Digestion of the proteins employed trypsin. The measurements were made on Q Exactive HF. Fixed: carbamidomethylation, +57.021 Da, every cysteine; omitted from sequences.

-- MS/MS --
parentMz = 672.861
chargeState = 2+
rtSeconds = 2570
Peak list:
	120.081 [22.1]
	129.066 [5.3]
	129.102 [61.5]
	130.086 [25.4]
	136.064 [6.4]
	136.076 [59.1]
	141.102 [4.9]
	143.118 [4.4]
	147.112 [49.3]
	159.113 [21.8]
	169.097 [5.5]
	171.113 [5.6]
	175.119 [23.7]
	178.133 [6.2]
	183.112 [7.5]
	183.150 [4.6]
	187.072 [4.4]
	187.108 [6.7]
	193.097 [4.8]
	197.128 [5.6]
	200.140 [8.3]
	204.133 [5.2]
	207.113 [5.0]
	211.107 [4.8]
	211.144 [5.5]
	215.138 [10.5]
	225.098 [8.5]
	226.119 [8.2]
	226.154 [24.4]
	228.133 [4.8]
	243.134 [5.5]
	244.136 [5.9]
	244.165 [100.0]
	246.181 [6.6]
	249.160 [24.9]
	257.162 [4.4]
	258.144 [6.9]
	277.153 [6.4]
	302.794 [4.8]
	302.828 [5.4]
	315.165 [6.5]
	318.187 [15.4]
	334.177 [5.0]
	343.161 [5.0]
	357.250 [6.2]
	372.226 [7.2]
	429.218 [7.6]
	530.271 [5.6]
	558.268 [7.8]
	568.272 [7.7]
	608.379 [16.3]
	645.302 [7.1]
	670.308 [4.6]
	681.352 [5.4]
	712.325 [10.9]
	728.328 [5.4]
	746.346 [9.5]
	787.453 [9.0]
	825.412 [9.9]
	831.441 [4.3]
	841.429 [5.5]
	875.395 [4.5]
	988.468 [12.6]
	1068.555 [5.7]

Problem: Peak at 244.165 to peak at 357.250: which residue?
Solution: The gap amounts to 113.085; the matching residue is leucine or isoleucine (L/I) at residue mass 113.084.

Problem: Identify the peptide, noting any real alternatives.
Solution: LYGSHSTIELPK - secure, 99%

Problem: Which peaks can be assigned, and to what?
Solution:
* 244.165 = y2+
* 129.102 = y1-H2O+
* 136.076 = Imm-Y
* 147.112 = y1+
* 130.086 = y1-NH3+
* 249.160 = a2+
* 226.154 = y2-H2O+
* 988.468 = b9+
* 215.138 = int. TI
* 746.346 = b7+
* 787.453 = y7+
* 225.098 = int. SH
* 558.268 = b5+
* 645.302 = b6+
* 277.153 = b2+
* 357.250 = y3+
* 1068.555 = y10+
* 530.271 = a5+
* 197.128 = int. TI-H2O
* 841.429 = b8-H2O+
* 243.134 = int. IE
* 211.144 = int. LP
* 728.328 = b7-H2O+
* 334.177 = b3+
* 183.150 = int. LP-CO

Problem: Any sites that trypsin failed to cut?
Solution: It has none.